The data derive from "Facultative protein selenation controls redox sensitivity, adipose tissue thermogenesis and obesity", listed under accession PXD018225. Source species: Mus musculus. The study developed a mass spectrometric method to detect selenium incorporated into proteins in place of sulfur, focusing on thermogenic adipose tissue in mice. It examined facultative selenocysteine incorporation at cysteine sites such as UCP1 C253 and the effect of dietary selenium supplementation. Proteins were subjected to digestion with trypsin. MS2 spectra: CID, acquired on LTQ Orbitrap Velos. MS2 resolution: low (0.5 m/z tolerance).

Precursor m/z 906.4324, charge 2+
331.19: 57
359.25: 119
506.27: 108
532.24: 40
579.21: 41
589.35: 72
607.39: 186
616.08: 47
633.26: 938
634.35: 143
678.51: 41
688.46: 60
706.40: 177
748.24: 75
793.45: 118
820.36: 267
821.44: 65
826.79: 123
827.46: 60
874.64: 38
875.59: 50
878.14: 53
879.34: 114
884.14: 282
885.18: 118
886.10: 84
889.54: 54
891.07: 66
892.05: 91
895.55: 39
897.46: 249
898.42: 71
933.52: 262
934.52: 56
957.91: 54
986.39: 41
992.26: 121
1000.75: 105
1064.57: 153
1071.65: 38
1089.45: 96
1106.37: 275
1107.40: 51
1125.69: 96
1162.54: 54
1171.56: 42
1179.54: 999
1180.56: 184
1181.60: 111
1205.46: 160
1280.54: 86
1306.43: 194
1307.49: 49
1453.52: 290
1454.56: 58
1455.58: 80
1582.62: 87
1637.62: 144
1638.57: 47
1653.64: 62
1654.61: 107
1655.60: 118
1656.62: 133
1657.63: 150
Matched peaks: 532.24 y3 +C[Nethylmaleimide]ER, 633.26 y4 +T, 748.24 y5 +D, 879.34 y6 +M, 992.26 y7 +I, 1106.37 y8 +N, 1205.46 y9 +V, 1306.43 y10 +T, 1453.52 y11 +F, 359.25 b1 +[TMT6plex]-E, 506.27 b2 +F, 607.39 b3 +T, 706.40 b4 +V, 820.36 b5 +N, 933.52 b6 +I, 1064.57 b7 +M, 1179.54 b8 +D, 1280.54 b9 +T, 1637.62 b11 +C[Nethylmaleimide]E, 616.08 y4-NH3, 1089.45 y8-NH3, 589.35 b3-H2O, 688.46 b4-H2O, 1162.54 b8-NH3, 331.19 a1, 579.21 a3, 678.51 a4, 897.46 precursor-H2O(2+), 634.35 y4 M+1, 821.44 b5 M+1, 934.52 b6 M+1, 1107.40 y8 M+1, 1180.56 b8 M+1, 1307.49 y10 M+1, 1454.56 y11 M+1, 1638.57 b11 M+1
Rank 1: [TMT6plex]-EFTVNIMDTC[Nethylmaleimide]ER (very high)
Modified residues: a TMT 6/10/11-plex tag on the N-terminus and N-ethylmaleimide on C10 | Chemical formula: C74[13C]4H123N18[15N]O26S2 | Calculated monoisotopic mass: 1810.8433 Da | Mass error: +3.9 ppm | Share of listed intensity explained: 71% | Bonds covered: 10 of 11 | Protein: DnaJ homolog subfamily A member 3, mitochondrial (Dnaja3, Q99M87) | Precursor neutral mass: 1810.850 Da | Order taken from the database: C10-E11